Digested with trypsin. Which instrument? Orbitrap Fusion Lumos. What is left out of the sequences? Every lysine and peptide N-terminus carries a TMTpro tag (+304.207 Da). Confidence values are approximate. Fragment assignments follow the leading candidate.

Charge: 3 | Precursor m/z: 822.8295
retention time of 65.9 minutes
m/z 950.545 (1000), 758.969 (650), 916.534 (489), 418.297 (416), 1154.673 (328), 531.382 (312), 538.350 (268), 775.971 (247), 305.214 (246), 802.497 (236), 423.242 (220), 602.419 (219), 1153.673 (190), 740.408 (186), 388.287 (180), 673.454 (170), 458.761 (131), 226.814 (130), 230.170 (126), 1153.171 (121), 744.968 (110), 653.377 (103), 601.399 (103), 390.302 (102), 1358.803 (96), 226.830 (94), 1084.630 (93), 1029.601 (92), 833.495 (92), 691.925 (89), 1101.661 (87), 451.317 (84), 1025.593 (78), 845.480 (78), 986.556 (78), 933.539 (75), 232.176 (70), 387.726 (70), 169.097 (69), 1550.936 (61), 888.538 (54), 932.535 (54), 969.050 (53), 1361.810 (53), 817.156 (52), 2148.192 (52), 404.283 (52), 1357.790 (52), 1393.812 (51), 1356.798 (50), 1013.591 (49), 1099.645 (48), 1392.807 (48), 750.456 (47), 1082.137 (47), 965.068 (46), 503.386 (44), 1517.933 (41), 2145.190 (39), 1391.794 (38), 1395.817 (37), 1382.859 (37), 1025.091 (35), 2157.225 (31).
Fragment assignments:
m/z 451.317: y1
m/z 538.350: y2
m/z 653.377: y3
m/z 740.408: y4
m/z 950.545: y6
m/z 691.925: y7²⁺
m/z 1550.936: y9
m/z 775.971: y9²⁺
m/z 1025.091: y14²⁺
m/z 418.297: b1
m/z 531.382: b2
m/z 602.419: b3
m/z 673.454: b4
m/z 802.497: b5
m/z 916.534: b6
m/z 1013.591: b7
m/z 1084.630: b8
m/z 758.969: b9²⁺
m/z 965.068: b13²⁺
m/z 932.535: y6-H2O
m/z 750.456: b9-NH3²⁺
m/z 390.302: a1
m/z 503.386: a2
m/z 817.156: prec-NH3³⁺
m/z 169.097: int(PA)
m/z 601.399: int(PAK)
m/z 305.214: cleaved tag
m/z 1025.593: y14²⁺ 13C
Potential peptides: {"LIAAENPAKPLSDSK": 0.99}
Mods: only the fixed ones
Molecular formula: C92[13C]21H191N21[15N]6O32
Theoretical neutral mass: 2465.4675 Da
Error: -0.3 ppm
Backbone bonds with an ion: 13 of 14
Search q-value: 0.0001
Neutral mass: 2465.467 Da
Stretches of unproven order: P10-L11